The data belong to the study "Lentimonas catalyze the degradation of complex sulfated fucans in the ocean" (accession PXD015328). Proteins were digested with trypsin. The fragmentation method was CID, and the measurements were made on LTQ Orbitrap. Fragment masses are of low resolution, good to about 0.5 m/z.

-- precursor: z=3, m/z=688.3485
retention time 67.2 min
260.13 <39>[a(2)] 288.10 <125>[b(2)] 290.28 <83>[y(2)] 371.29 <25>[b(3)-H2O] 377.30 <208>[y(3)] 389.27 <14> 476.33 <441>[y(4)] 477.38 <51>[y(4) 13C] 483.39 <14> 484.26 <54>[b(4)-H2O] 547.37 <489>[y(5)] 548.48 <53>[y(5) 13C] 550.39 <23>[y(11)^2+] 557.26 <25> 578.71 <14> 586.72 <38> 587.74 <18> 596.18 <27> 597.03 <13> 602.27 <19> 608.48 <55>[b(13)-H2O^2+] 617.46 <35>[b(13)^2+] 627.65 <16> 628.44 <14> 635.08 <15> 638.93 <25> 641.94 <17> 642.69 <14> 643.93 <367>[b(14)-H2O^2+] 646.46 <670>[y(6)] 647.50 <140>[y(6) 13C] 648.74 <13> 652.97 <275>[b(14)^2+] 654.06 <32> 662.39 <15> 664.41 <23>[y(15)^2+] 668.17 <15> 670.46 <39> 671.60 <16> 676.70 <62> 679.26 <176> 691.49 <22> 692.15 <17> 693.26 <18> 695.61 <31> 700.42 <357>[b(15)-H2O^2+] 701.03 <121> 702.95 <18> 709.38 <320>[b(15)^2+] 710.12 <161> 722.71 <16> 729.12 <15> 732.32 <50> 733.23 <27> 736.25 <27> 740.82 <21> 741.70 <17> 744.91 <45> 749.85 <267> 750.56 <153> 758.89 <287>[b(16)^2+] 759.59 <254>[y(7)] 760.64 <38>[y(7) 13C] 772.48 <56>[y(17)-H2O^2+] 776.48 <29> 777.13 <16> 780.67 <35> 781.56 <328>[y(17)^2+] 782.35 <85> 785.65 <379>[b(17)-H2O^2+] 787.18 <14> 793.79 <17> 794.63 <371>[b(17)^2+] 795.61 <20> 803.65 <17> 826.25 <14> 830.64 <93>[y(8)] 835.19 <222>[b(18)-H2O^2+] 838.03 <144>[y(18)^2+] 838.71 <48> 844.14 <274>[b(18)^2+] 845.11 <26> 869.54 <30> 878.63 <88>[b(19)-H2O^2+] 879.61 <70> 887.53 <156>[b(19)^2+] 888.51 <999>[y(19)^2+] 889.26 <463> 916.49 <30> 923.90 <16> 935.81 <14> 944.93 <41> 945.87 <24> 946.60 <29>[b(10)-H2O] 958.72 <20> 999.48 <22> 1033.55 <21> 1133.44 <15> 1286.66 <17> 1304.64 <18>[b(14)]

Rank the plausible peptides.
TWTIPHGGGGPGDAIVAVSDR
Chance of being right: 99%

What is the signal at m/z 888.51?
It is y(19)^2+ at m/z 888.51: the last 19 residues (TIPHGGGGPGDAIVAVSDR), charge 2+.

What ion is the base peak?
What appears at m/z 888.51 is y(19)^2+, namely the last 19 residues (TIPHGGGGPGDAIVAVSDR), charge 2+.

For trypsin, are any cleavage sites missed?
No.